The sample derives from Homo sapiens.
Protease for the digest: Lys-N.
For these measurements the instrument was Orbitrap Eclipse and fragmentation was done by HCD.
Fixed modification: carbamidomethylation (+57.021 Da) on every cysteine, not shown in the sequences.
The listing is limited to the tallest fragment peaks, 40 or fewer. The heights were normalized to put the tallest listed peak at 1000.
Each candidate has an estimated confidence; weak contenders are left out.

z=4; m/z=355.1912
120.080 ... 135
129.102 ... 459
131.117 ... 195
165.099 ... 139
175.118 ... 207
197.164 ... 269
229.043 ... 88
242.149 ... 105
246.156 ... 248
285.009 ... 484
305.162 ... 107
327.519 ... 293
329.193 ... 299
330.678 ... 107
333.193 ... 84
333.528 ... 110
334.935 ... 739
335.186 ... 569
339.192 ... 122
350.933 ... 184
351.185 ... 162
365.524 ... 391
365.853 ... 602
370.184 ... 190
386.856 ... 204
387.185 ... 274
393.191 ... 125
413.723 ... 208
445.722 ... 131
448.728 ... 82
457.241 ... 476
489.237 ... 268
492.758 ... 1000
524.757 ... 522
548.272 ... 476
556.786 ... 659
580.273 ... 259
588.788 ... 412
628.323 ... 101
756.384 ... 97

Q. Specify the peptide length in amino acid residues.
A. 12 residues in total.

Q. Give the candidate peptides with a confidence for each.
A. KIQASFRGHM[Oxidation]AR
Conf.: near certain, 99%

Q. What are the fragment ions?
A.
| m/z | ion |
|---|---|
| 175.118 | y1 |
| 246.156 | y2 |
| 393.191 | y3 |
| 445.722 | y7^2 |
| 489.237 | y8^2 |
| 524.757 | y9^2 |
| 588.788 | y10^2 |
| 413.723 | y7-CH4SO^2 |
| 457.241 | y8-CH4SO^2 |
| 492.758 | y9-CH4SO^2 |
| 556.786 | y10-CH4SO^2 |
| 580.273 | y10-NH3^2 |
| 329.193 | b6-H2O^2 |
| 339.192 | parent-CH4SO^4 |
| 350.933 | parent-NH3^4 |
| 351.185 | int RGH |
| 120.080 | imm. F |

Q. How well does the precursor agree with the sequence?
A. The calculated value is m/z 355.1925, and the resulting error is -3.6 ppm.

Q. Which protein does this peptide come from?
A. Neurogranin (NRGN, Q92686), residues 32 to 43.